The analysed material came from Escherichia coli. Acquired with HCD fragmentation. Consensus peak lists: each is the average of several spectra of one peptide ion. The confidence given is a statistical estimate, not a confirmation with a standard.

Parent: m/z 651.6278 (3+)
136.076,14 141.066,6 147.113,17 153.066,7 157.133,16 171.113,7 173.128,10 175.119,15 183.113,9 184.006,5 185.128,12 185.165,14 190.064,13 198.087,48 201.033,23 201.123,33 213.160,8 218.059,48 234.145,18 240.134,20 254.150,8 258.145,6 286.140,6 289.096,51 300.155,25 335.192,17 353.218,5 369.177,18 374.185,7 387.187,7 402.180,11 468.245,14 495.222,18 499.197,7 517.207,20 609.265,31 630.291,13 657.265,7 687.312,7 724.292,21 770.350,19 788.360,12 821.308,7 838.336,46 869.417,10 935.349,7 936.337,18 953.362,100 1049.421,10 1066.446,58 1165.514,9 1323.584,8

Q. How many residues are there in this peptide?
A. Residue count: 18.

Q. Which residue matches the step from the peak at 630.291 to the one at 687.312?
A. The two peaks differ by 57.021; this matches glycine (G), residue mass 57.021.

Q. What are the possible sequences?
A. GC[Carbamidomethyl]AIDIGTVIDNDNC[Carbamidomethyl]TSK
Confidence: confident, 99%

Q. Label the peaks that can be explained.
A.
147.113: y_1
157.133: int(AI-CO)
171.113: int(IG)
173.128: int(TV-CO)
183.113: int(TV-H2O)
185.128: int(AI)
185.165: int(VI-CO)
190.064: a_2
201.123: int(TV)
213.160: int(VI)
218.059: b_2
234.145: y_2
240.134: int(GTV-H2O)
258.145: int(GTV)
286.140: int(DIG)
289.096: b_3
300.155: int(AID)
335.192: y_3
374.185: a_4
387.187: int(DIGT)
402.180: b_4
495.222: y_4
499.197: b_5-H2O
517.207: b_5
609.265: y_5
630.291: b_6
687.312: b_7
724.292: y_6
770.350: b_8-H2O
788.360: b_8
821.308: y_7-NH3
838.336: y_7
869.417: b_9-H2O
935.349: y_8-H2O
936.337: y_8-NH3
953.362: y_8
1049.421: y_9-NH3
1066.446: y_9
1165.514: y_10
1323.584: y_12

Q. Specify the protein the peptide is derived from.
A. UPF0381 protein YiiS (yiiS, P32162), residues 12 to 29.

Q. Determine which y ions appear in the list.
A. y1, y2, y3, y4, y5, y6, y7, y8, y9, y10 and y12.

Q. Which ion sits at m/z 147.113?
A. The ion y_1 gives the peak at m/z 147.113; it corresponds to the last residue (K), charge 1+.